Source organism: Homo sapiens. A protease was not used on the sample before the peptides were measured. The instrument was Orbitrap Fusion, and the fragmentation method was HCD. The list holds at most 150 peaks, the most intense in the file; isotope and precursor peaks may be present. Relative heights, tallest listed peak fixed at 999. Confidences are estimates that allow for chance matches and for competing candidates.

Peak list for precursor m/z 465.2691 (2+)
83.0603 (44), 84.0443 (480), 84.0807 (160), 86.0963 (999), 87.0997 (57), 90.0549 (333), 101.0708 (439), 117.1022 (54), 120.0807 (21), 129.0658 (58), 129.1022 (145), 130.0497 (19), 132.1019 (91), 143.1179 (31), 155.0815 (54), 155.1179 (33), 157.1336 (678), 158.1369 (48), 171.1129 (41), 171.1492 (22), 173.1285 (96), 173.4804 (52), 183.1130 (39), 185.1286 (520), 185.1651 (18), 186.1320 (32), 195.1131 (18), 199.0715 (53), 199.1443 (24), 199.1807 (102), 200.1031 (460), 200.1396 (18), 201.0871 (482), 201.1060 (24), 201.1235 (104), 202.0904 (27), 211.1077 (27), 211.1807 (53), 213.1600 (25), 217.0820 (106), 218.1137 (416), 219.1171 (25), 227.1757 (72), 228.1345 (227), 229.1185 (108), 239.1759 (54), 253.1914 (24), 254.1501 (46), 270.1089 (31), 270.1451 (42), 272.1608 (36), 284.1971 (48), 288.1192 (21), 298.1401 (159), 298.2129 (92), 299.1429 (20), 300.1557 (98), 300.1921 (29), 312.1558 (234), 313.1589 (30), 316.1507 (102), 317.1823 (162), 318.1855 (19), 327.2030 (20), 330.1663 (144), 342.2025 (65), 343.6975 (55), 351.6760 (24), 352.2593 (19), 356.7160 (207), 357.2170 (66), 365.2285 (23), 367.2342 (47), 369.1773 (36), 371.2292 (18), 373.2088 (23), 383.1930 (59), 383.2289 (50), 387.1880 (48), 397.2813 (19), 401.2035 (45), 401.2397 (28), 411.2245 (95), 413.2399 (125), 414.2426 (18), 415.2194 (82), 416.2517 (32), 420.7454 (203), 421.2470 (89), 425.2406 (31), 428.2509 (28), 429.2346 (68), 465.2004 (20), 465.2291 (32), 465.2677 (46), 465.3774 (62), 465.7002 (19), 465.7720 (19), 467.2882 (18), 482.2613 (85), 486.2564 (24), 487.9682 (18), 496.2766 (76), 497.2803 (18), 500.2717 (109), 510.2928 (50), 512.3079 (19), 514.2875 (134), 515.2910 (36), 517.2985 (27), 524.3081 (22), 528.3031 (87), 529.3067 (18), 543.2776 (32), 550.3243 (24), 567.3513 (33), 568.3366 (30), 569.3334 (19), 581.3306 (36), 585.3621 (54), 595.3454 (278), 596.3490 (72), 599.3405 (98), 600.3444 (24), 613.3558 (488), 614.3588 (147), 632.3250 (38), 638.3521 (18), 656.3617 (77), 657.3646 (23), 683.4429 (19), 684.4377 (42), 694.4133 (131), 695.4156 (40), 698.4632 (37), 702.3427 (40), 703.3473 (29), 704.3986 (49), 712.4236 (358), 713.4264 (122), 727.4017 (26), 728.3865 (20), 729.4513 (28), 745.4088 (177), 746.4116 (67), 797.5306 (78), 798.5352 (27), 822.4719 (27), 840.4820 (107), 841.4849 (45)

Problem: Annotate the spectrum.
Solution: 90.05 -> y1 +A; 218.11 -> y2 +Q; 317.18 -> y3 +V; 416.25 -> y4 +V; 517.30 -> y5 +T; 632.33 -> y6 +D; 745.41 -> y7 +L; 185.13 -> b2 +AL; 298.21 -> b3 +L; 413.24 -> b4 +D; 514.29 -> b5 +T; 613.36 -> b6 +V; 712.42 -> b7 +V; 840.48 -> b8 +Q; 200.10 -> y2-H2O; 201.09 -> y2-NH3; 300.16 -> y3-NH3; 500.27 -> y5-NH3; 727.40 -> y7-H2O; 728.39 -> y7-NH3; 496.28 -> b5-H2O; 595.35 -> b6-H2O; 694.41 -> b7-H2O; 822.47 -> b8-H2O; 157.13 -> a2; 585.36 -> a6; 465.27 -> precursor²⁺; 171.15 -> int(VV-CO); 173.13 -> int(TV-CO); 183.11 -> int(TV-H2O); 199.07 -> int(DT-H2O); 199.14 -> int(VV); 199.18 -> int(LL-CO); 200.14 -> int(VQ-CO); 201.12 -> int(TV); 217.08 -> int(DT); 227.18 -> int(LL); 228.13 -> int(VQ); 229.12 -> int(LD); 298.14 -> int(DTV-H2O); 300.19 -> int(TVV); 312.16 -> int(LDT-H2O); 316.15 -> int(DTV); 327.20 -> int(VVQ); 330.17 -> int(LDT); 342.20 -> int(LLD); 415.22 -> int(DTVV); 428.25 -> int(TVVQ); 429.23 -> int(LDTV); 84.04 -> imm Q-NH3; 86.10 -> imm L/I; 101.07 -> imm Q; 87.10 -> imm L/I isotope; 158.14 -> a2 isotope; 186.13 -> b2 isotope; 201.11 -> y2-H2O isotope; 202.09 -> y2-NH3 isotope; 219.12 -> y2 isotope; 299.14 -> int(DTV-H2O) isotope; 313.16 -> int(LDT-H2O) isotope; 318.19 -> y3 isotope; 414.24 -> b4 isotope; 465.77 -> precursor²⁺ isotope; 497.28 -> b5-H2O isotope; 515.29 -> b5 isotope; 596.35 -> b6-H2O isotope; 614.36 -> b6 isotope; 695.42 -> b7-H2O isotope; 713.43 -> b7 isotope; 746.41 -> y7 isotope; 841.48 -> b8 isotope

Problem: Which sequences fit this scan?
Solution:
* ALLDTVVQA | 0.99

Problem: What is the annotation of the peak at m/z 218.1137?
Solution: m/z 218.1137: y2, the last 2 residues (QA), charge 1+.

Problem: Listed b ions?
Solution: b2, b3, b4, b5, b6, b7 and b8.